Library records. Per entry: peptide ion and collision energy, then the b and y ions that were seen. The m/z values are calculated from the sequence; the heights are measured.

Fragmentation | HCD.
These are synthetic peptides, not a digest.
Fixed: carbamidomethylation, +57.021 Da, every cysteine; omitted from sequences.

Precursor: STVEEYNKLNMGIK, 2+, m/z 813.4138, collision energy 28
<peaks>
[147.113,40] (y1)
[189.087,20] (b2)
[317.218,40] (y3)
[417.198,40] (b4)
[448.259,40] (y4)
[669.840,80] (y11++)
[675.386,40] (y6)
[719.374,100] (y12++)
[769.898,40] (y13++)
[803.481,20] (y7)
[917.524,60] (y8)
[1080.587,80] (y9)
[1209.630,60] (y10)
[1338.672,60] (y11)
</peaks>

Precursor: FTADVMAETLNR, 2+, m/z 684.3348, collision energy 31
<peaks>
[175.119,7] (y1)
[249.123,28] (b2)
[289.162,5] (y2)
[320.160,2] (b3)
[402.246,6] (y3)
[417.711,2] (y7++)
[435.187,29] (b4)
[503.294,16] (y4)
[534.256,7] (b5)
[632.336,25] (y5)
[665.296,2] (b6)
[703.373,58] (y6)
[834.414,100] (y7)
[933.482,29] (y8)
[1048.509,34] (y9)
[1119.546,51] (y10)
[1220.594,8] (y11)
</peaks>

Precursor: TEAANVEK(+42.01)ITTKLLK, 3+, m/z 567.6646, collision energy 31
<peaks>
[147.113,15] (y1)
[231.098,46] (b2)
[260.197,9] (y2)
[302.135,14] (b3)
[373.281,5] (y3)
[493.834,7] (y8++)
[501.376,4] (y4)
[558.355,10] (y9++)
[586.283,2] (b6)
[602.424,6] (y5)
[607.890,15] (y10++)
[664.911,28] (y11++)
[700.430,27] (y12++)
[703.471,24] (y6)
[735.948,100] (y13++)
[800.469,13] (y14++)
[816.555,21] (y7)
[986.661,19] (y8)
[1115.703,30] (y9)
[1214.772,7] (y10)
[1328.815,1] (y11)
</peaks>

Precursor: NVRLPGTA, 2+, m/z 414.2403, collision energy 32
<peaks>
[191.103,33] (y2)
[214.119,8] (b2)
[242.156,6] (b4++)
[345.177,14] (y4)
[370.220,67] (b3)
[483.304,61] (b4)
[614.362,80] (y6)
[637.378,100] (b6)
[713.430,10] (y7)
[738.426,26] (b7)
</peaks>

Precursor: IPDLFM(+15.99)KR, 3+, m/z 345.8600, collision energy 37
<peaks>
[175.119,100] (y1)
[299.163,7] (y4++)
[303.214,39] (y2)
[326.171,27] (b3)
[355.705,5] (y5++)
[413.218,5] (y6++)
[450.249,19] (y3)
[461.744,2] (y7++)
[597.318,39] (y4)
[710.402,19] (y5)
[825.429,24] (y6)
</peaks>

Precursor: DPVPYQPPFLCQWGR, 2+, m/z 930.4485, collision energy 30
<peaks>
[175.119,1] (y1)
[213.087,12] (b2)
[232.140,1] (y2)
[312.155,11] (b3)
[409.208,2] (b4)
[532.261,4] (y8++)
[546.278,1] (y4)
[572.271,1] (b5)
[580.787,32] (y9++)
[700.330,7] (b6)
[706.309,5] (y5)
[774.874,19] (y12++)
[819.393,3] (y6)
[824.409,1] (y13++)
[1063.514,9] (y8)
[1160.567,100] (y9)
[1288.625,7] (y10)
[1451.689,5] (y11)
[1548.742,28] (y12)
</peaks>

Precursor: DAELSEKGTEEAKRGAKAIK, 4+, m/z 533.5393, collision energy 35
<peaks>
[147.113,61] (y1)
[187.071,100] (b2)
[260.197,15] (y2)
[316.114,41] (b3)
[331.234,7] (y3)
[453.597,2] (y13+++)
[471.814,13] (y9++)
[496.295,26] (y14+++)
[536.335,13] (y10++)
[539.309,9] (y15+++)
[568.320,80] (y16+++)
[600.857,9] (y11++)
[606.014,74] (y17+++)
[649.029,57] (y18+++)
[651.380,7] (y12++)
[672.708,7] (y19+++)
[679.891,52] (y13++)
[743.939,22] (y14++)
[808.460,7] (y15++)
[851.976,15] (y16++)
</peaks>

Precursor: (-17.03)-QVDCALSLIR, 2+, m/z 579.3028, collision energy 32
<peaks>
[175.119,28] (y1)
[211.108,14] (b2)
[288.203,19] (y2)
[326.135,21] (b3)
[401.287,23] (y3)
[416.739,3] (y7++)
[486.165,18] (b4)
[488.319,100] (y4)
[557.202,18] (b5)
[601.403,76] (y5)
[670.286,4] (b6)
[672.440,62] (y6)
[757.319,2] (b7)
[832.471,13] (y7)
[947.498,6] (y8)
</peaks>

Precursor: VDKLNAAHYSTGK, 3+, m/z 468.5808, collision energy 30
<peaks>
[147.113,53] (y1)
[204.134,39] (y2)
[215.103,12] (b2)
[305.182,10] (y3)
[343.198,8] (b3)
[346.672,68] (y6++)
[382.190,21] (y7++)
[392.214,42] (y4)
[417.709,42] (y8++)
[425.233,9] (b8++)
[474.730,29] (y9++)
[531.272,42] (y10++)
[555.277,100] (y5)
[570.325,11] (b5)
[641.362,11] (b6)
[692.336,84] (y6)
[712.399,23] (b7)
[763.373,59] (y7)
[834.410,35] (y8)
[948.453,37] (y9)
</peaks>

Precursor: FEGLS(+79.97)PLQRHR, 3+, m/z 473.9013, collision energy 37
<peaks>
[175.119,100] (y1)
[277.118,18] (b2)
[298.672,6] (y4++)
[312.178,29] (y2)
[403.741,92] (y6++)
[806.474,10] (y6)
</peaks>